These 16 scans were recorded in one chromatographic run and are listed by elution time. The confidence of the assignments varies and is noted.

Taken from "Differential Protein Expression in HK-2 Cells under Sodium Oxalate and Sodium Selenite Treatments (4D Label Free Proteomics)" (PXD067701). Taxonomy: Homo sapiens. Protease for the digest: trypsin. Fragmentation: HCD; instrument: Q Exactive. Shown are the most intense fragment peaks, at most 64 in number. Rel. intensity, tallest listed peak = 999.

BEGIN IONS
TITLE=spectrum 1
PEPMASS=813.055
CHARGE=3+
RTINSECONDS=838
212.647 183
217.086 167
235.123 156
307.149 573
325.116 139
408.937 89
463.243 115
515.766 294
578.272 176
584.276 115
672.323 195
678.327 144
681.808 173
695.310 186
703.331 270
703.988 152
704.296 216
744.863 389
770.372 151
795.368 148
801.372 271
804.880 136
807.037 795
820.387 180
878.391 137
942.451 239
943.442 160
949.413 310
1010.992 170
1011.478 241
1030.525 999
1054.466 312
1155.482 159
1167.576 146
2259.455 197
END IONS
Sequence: ESLSHEEHPHSHPLYGHGVC[Carbamidomethyl]K
Chance of being right: 0.90
Fragment ions: 307.15: y2+ +C[Carbamidomethyl]K, 463.24: y4+ +GV, 820.39: y7+ +YGH, 1030.53: y9+ +PL, 515.77: y9++, 1167.58: y10+ +H, 744.86: y13++ +PHS, 942.45: y16++ +EEH, 1010.99: y17++ +H, 1054.47: y18++ +S, 703.33: y18+++, 217.09: b2+ +ES, 949.41: b8+, 704.30: b12++, 804.88: y14-NH3++, 695.31: b12-H2O++, 807.04: p-H2O+++, 235.12: internal-HP

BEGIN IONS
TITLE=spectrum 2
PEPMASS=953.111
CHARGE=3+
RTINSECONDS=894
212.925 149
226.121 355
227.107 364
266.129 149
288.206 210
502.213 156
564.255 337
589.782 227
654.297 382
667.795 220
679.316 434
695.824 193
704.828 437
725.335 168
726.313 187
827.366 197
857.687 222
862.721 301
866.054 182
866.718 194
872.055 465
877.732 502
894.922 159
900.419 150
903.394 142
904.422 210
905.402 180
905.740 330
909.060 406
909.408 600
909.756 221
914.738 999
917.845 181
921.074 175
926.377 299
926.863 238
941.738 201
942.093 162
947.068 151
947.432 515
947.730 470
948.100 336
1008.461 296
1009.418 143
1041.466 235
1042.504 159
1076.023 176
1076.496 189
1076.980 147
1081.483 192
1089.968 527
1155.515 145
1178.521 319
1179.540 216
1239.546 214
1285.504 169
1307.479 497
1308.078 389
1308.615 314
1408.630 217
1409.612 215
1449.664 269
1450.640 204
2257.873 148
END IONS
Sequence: KEEDSHTTLHETPTTGNHYPSNHQP
Chance of being right: 0.90
Fragment ions: 679.32: y6+, 1449.66: y13+, 725.34: y13++, 502.21: b4+, 726.31: b6+ +SH, 827.37: b7+ +T, 1041.47: b9+ +TL, 1178.52: b10+ +H, 589.78: b10++, 654.30: b11++ +E, 1408.63: b12+ +T, 704.83: b12++, 1008.46: b18++, 1089.97: b19++ +Y, 226.12: y2-H2O+, 227.11: y2-NH3+, 564.26: y5-H2O+, 667.80: y12-H2O++, 695.82: b12-H2O++, 1081.48: b19-NH3++, 947.43: p-NH3+++

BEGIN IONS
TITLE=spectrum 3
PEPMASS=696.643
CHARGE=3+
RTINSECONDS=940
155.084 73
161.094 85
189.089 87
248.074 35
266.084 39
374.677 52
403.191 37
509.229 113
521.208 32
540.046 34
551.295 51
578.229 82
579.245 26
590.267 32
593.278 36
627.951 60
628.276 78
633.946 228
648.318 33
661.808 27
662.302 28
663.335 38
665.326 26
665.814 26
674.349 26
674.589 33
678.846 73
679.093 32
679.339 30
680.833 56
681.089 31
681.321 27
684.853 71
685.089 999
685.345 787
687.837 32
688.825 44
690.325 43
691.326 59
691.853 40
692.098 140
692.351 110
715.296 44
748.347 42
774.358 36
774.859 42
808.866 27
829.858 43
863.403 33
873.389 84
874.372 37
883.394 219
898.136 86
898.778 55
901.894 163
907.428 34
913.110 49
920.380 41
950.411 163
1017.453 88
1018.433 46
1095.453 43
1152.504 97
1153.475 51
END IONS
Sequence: STPGSGSGPAHGPDPAHGPASC[Carbamidomethyl]S
Chance of being right: 0.90
Fragment ions: 266.08: y2+ +C[Carbamidomethyl]S, 521.21: y5+ +PAS, 578.23: y6+ +G, 715.30: y7+ +H, 883.39: y9+ +PA, 1095.45: y11+ +PD, 1152.50: y12+ +G, 829.86: y18++, 873.39: y19++ +S, 901.89: y20++ +G, 950.41: y21++ +P, 633.95: y21+++, 189.09: b2+ +ST, 248.07: y2-H2O+, 161.09: a2+

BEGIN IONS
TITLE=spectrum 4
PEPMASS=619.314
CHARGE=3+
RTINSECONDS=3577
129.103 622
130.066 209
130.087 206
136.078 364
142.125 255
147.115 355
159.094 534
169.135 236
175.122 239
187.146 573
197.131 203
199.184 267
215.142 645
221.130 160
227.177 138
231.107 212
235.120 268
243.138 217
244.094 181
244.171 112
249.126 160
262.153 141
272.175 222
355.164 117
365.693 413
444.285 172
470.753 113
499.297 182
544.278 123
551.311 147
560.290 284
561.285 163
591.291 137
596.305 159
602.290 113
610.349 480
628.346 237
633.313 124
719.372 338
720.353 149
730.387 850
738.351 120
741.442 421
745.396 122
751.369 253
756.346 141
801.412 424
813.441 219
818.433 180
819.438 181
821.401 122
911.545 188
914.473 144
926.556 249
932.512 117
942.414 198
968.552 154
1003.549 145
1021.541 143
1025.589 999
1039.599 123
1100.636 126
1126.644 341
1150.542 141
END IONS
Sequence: VGEGPGVC[Carbamidomethyl]WLAPEQTAGK
Chance of being right: 0.90
Fragment ions: 147.12: y1+ +K, 633.31: y6+, 730.39: y7+ +P, 365.69: y7++, 801.41: y8+ +A, 596.31: b7+, 756.35: b8+ +C[Carbamidomethyl], 942.41: b9+ +W, 130.09: y1-NH3+, 129.10: a2+, 244.09: internal-GEG, 355.16: internal-PEQ, 159.09: imm(W)

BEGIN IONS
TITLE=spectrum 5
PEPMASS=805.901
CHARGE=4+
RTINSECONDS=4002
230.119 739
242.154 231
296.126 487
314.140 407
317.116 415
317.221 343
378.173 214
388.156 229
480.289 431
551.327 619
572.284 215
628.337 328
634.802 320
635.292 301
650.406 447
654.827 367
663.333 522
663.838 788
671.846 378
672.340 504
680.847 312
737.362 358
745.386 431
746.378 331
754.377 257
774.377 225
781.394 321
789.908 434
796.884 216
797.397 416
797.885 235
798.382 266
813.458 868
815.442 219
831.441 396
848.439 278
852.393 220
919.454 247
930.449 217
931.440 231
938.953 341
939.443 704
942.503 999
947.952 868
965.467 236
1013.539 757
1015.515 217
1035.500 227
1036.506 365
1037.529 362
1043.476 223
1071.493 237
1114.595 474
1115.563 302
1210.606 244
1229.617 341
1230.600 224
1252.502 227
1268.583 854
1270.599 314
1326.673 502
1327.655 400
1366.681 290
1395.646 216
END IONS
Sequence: QIIANHHMQSISFASGGDPDTAEYVAYVAK
Chance of being right: 0.90
Fragment ions: 317.22: y3+ +VAK, 480.29: y4+ +Y, 551.33: y5+ +A, 650.41: y6+ +V, 813.46: y7+ +Y, 942.50: y8+ +E, 1013.54: y9+ +A, 1114.60: y10+ +T, 1229.62: y11+ +D, 1326.67: y12+ +P, 663.84: y12++, 242.15: b2+ +QI, 680.85: b12++, 754.38: b13++ +F, 789.91: b14++ +A, 947.95: b18++, 654.83: y12-H2O++, 965.47: y19-H2O++, 797.40: b7-NH3+, 572.28: b10-NH3++, 628.34: b11-H2O++, 671.85: b12-H2O++, 672.34: b12-NH3++, 745.39: b13-H2O++, 781.39: b14-NH3++, 938.95: b18-H2O++, 939.44: b18-NH3++, 296.13: internal-PDT-H2O, 314.14: internal-PDT

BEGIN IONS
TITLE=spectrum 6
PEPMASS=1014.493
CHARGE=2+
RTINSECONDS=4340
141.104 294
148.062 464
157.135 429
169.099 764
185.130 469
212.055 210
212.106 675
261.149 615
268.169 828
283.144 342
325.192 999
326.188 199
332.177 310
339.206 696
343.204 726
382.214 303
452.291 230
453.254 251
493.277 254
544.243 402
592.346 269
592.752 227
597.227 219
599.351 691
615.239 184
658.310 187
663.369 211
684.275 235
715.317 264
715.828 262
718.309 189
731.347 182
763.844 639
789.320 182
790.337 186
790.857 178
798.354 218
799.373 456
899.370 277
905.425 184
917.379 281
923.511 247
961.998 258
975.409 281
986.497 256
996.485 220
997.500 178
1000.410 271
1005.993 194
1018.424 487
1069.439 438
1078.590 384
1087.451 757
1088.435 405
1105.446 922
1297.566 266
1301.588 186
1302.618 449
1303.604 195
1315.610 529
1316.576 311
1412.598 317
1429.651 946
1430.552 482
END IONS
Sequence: EAAGGNDSSGATSPINPAVALE
Chance of being right: 0.90
Fragment ions: 148.06: y1+ +E, 261.15: y2+ +L, 332.18: y3+ +A, 599.35: y6+ +PAV, 923.51: y9+ +PIN, 615.24: b7+, 789.32: b9+ +SS, 917.38: b11+ +GA, 1018.42: b12+ +T, 1105.45: b13+ +S, 1315.61: b15+ +PI, 1429.65: b16+ +N, 597.23: b7-H2O+, 684.28: b8-H2O+, 899.37: b11-H2O+, 1000.41: b12-H2O+, 1087.45: b13-H2O+, 1088.44: b13-NH3+, 1297.57: b15-H2O+, 1412.60: b16-NH3+, 1005.99: p-NH3++, 268.17: internal-PAV, 283.14: internal-NPA, 325.19: internal-PIN, 339.21: internal-PAVA, 382.21: internal-NPAV, 452.29: internal-PAVAL, 592.35: internal-PINPAV

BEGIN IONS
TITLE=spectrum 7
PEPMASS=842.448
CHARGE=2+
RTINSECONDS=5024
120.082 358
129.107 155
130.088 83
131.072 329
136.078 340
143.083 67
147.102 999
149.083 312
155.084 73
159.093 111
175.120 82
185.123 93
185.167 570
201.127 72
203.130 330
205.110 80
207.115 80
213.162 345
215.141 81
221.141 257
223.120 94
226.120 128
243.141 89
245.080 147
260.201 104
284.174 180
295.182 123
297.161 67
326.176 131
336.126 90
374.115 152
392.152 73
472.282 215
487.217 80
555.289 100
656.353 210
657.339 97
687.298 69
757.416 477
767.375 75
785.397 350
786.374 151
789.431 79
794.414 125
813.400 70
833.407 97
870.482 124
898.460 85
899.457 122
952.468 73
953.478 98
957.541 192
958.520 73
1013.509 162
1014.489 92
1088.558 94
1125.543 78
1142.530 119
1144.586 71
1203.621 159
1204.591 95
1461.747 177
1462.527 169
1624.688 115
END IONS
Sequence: AAAGPLDMSLPSTPDIK
Chance of being right: 0.90
Fragment ions: 260.20: y2+ +IK, 472.28: y4+ +PD, 757.42: y7+ +PST, 870.48: y8+ +L, 957.54: y9+ +S, 1088.56: y10+ +M, 1203.62: y11+ +D, 143.08: b2+ +AA, 130.09: y1-NH3+

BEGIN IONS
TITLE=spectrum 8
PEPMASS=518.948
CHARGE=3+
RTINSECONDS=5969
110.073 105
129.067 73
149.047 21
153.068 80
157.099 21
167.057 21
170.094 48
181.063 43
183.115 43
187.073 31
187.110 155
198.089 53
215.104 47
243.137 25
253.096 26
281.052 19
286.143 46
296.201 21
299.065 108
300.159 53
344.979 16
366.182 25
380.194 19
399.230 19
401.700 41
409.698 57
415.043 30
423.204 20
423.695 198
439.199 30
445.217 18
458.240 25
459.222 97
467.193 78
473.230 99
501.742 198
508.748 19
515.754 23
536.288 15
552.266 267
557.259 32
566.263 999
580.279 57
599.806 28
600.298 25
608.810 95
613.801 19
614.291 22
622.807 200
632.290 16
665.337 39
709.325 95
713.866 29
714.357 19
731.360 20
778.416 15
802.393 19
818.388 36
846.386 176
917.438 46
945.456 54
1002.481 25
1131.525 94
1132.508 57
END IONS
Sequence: GAPLRTGNGSSVPEGR
Chance of being right: 0.90
Fragment ions: 458.24: y4+, 731.36: y7+ +SSV, 366.18: y7++, 608.81: y12++, 665.34: y13++ +L, 713.87: y14++ +P, 129.07: b2+ +GA, 599.81: y12-H2O++, 600.30: y12-NH3++

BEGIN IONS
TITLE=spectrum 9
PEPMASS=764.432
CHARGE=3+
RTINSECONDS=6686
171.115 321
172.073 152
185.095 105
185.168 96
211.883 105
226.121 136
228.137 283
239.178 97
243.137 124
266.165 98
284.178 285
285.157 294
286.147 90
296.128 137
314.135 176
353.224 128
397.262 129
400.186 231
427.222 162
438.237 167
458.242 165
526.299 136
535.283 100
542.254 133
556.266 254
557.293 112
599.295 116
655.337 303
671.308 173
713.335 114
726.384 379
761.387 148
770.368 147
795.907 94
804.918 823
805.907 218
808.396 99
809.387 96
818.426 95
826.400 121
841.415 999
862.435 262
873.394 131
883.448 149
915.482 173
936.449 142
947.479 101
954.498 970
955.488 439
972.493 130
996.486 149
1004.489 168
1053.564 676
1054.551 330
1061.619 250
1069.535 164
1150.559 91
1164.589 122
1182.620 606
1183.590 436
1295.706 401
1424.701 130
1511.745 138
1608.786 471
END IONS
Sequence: GEEQALAAAVLGLLC[Carbamidomethyl]VQLGPGPK
Chance of being right: 0.45
Fragment ions: 228.14: y5++, 955.49: y9+, 770.37: b8+, 841.42: b9+ +A, 1053.56: b11+ +VL, 438.24: y5-NH3+

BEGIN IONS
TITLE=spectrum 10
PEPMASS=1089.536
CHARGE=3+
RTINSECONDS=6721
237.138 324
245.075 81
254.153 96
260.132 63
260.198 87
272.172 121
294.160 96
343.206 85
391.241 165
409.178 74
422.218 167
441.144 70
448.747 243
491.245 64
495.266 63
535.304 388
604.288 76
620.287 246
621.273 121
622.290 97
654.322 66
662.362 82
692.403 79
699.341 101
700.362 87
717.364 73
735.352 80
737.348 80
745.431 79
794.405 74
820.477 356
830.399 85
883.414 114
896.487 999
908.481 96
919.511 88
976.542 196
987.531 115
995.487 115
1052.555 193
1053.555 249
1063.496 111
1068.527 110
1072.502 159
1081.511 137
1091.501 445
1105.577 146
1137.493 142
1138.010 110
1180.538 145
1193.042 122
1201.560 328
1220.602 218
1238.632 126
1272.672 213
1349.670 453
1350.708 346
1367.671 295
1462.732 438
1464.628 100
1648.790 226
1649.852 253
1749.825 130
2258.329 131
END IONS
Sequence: VHGQLPLYGMTIEESEDEWGVPHC[Carbamidomethyl]LTLR
Chance of being right: 0.90
Fragment ions: 662.36: y5+, 896.49: y7+ +PH, 448.75: y7++, 1052.56: y9+ +GV, 1238.63: y10+ +W, 1367.67: y11+ +E, 237.14: b2+ +VH, 294.16: b3+ +G, 422.22: b4+ +Q, 535.30: b5+ +L, 745.43: b7+ +PL, 1349.67: y11-H2O+, 254.15: internal-GVP, 1053.56: y9+ iso1

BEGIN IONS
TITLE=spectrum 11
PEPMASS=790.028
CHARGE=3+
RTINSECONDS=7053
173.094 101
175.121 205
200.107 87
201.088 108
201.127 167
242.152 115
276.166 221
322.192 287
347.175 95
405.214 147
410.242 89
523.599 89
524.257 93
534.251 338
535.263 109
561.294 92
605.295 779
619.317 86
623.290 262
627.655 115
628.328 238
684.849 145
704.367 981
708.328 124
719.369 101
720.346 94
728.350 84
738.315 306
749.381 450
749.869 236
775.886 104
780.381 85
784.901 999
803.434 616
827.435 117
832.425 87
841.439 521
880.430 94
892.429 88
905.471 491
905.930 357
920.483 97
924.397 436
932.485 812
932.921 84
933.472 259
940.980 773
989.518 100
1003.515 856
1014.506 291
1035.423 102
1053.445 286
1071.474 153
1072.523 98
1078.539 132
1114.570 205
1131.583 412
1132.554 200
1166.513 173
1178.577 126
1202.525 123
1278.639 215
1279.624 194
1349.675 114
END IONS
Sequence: TAAGSSWEDPSLLEWDADDFR
Chance of being right: 0.90
Fragment ions: 175.12: y1+ +R, 322.19: y2+ +F, 623.29: y5+ +ADD, 738.32: y6+ +D, 924.40: y7+ +W, 1053.45: y8+ +E, 1166.51: y9+ +L, 1279.62: y10+ +L, 173.09: b2+ +TA, 1202.53: b12+, 1035.42: y8-H2O+

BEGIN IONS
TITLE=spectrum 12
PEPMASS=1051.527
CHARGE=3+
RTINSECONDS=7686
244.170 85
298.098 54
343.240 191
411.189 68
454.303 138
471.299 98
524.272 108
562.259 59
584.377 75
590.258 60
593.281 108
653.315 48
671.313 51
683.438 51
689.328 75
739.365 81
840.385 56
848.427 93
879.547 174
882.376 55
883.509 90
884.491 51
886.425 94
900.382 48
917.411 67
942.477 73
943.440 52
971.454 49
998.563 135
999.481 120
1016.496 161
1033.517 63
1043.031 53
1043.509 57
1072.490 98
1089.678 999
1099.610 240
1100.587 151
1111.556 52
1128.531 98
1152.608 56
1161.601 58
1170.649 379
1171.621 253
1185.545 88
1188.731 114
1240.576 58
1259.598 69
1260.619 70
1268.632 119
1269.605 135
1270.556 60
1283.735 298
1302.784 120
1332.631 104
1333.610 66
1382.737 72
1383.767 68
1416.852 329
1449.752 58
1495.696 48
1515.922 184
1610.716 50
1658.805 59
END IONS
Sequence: C[Carbamidomethyl]HIISQFNQGFYDC[Carbamidomethyl]VIATDAEVLGAPVK
Chance of being right: 0.99
Fragment ions: 343.24: y3+ +PVK, 471.30: y5+ +GA, 584.38: y6+ +L, 683.44: y7+ +V, 998.56: y10+ +DAE, 1099.61: y11+ +T, 1170.65: y12+ +A, 1283.74: y13+ +I, 298.10: b2+ +C[Carbamidomethyl]H, 411.19: b3+ +I, 524.27: b4+ +I, 739.37: b6+ +SQ, 886.43: b7+ +F, 1128.53: b9+ +NQ, 1185.55: b10+ +G, 593.28: b10++, 1332.63: b11+ +F, 1495.70: b12+ +Y, 1610.72: b13+ +D

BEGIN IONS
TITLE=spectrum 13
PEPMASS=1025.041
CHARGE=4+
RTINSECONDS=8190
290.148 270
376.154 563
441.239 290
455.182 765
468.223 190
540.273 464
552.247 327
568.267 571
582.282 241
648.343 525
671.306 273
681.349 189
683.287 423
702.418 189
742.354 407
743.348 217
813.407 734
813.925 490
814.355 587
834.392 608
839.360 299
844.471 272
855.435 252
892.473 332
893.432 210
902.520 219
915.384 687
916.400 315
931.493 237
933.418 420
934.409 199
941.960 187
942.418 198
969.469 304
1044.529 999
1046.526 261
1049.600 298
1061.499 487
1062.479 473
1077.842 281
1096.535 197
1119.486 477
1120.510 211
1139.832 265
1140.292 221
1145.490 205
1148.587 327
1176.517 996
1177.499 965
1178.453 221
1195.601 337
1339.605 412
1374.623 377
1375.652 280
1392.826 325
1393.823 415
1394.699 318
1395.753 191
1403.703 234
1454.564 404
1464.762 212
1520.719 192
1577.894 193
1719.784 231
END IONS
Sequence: [Gln->pyro-Glu]-QIDDILSVASVRPAVLQVEC[Carbamidomethyl]HPYLAQNELIAHC[Carbamidomethyl]QAR
Chance of being right: 0.60
Fragment ions: 671.31: y5+, 742.35: y6+ +A, 855.44: y7+ +I, 892.47: y15++, 455.18: b4+, 568.27: b5+ +I, 681.35: b6+ +L, 540.27: y9-H2O++, 1096.54: y18-H2O++, 1148.59: b21-H2O++

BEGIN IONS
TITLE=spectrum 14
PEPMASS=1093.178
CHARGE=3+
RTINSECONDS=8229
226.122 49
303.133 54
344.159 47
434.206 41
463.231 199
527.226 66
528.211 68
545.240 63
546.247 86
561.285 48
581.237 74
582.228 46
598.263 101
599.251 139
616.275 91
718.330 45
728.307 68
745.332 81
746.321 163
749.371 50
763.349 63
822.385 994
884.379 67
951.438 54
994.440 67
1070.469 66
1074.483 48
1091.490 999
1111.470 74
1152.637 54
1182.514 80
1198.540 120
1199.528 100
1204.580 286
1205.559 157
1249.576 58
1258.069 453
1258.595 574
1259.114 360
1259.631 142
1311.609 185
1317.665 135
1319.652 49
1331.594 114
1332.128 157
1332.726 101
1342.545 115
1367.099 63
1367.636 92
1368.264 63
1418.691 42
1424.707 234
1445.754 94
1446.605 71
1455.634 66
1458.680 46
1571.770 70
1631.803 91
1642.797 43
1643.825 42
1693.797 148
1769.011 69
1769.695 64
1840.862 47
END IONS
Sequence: SNTGGQAFPQC[Carbamidomethyl]VFDHWQILPGDPFDNSSR
Chance of being right: 0.90
Fragment ions: 463.23: y4+, 822.39: y7+ +PFD, 994.44: y9+ +GD, 1091.49: y10+ +P, 546.25: y10++, 1204.58: y11+ +L, 1317.67: y12+ +I, 1631.80: y14+ +WQ, 303.13: b3+ +SNT, 545.24: b6+ +GGQ, 616.28: b7+ +A, 763.35: b8+ +F, 1249.58: y21-NH3++, 527.23: b6-H2O+, 528.21: b6-NH3+, 598.26: b7-H2O+, 599.25: b7-NH3+, 745.33: b8-H2O+, 746.32: b8-NH3+, 226.12: internal-PQ, 344.16: internal-TGGQ

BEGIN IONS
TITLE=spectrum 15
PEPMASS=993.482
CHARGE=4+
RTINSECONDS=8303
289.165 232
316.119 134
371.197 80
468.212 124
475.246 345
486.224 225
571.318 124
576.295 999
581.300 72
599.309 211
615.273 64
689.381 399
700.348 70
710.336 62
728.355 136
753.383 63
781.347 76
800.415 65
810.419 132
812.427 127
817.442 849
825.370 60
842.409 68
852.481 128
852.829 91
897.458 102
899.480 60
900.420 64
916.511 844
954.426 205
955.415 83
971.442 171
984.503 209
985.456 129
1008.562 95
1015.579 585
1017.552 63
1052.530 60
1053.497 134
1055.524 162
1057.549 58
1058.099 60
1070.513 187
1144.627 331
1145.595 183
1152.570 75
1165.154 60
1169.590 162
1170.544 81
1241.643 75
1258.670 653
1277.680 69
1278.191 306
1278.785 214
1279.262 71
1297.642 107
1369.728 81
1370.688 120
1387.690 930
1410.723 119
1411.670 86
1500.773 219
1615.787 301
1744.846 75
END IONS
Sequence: GFDFQWPQPDKPMFFYVTQGQEEIASSGTSYLNR
Chance of being right: 0.60
Fragment ions: 289.17: y2+ +NR, 753.38: y6+, 810.42: y7+ +G, 897.46: y8+ +S, 984.50: y9+ +S, 1055.52: y10+ +A, 1297.64: y12+ +EI, 781.35: b6+, 576.30: y11-NH3++
Apparently also in the isolation window: GLAEDIENEVVQITWNR, 2+, precursor 993.51. Ions: 371.20: b4+, 475.25: y3+, 486.22: b5+, 599.31: b6+, 689.38: y5+, 728.36: b7+, 817.44: y6+, 916.51: y7+, 971.44: b9+, 1015.58: y8+, 1070.51: b10+, 1144.63: y9+, 1258.67: y10+, 1410.72: b13+

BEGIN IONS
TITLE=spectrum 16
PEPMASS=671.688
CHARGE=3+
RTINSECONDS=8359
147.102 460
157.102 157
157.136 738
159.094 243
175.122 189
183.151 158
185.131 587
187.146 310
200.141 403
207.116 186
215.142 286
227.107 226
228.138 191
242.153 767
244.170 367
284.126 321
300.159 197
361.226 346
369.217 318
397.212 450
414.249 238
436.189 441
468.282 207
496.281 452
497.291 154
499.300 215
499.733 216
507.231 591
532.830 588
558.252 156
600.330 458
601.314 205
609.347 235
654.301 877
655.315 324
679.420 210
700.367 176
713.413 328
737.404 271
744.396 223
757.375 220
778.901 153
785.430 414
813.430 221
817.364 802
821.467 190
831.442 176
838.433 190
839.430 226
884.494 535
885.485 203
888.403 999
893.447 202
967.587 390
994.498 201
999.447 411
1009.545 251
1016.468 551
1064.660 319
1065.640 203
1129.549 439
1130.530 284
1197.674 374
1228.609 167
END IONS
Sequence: ALGFPEGLVIQAYFAC[Carbamidomethyl]EK
Chance of being right: 0.99
Fragment ions: 436.19: y3+ +C[Carbamidomethyl]EK, 507.23: y4+ +A, 654.30: y5+ +F, 817.36: y6+ +Y, 888.40: y7+ +A, 1016.47: y8+ +Q, 1129.55: y9+ +I, 1228.61: y10+ +V, 185.13: b2+ +AL, 242.15: b3+ +G, 785.43: b8+, 884.49: b9+ +V, 999.45: y8-NH3+, 499.73: y8-H2O++, 157.14: a2+, 284.13: internal-PEG, 300.16: internal-EGL, 397.21: internal-PEGL, 496.28: internal-PEGLV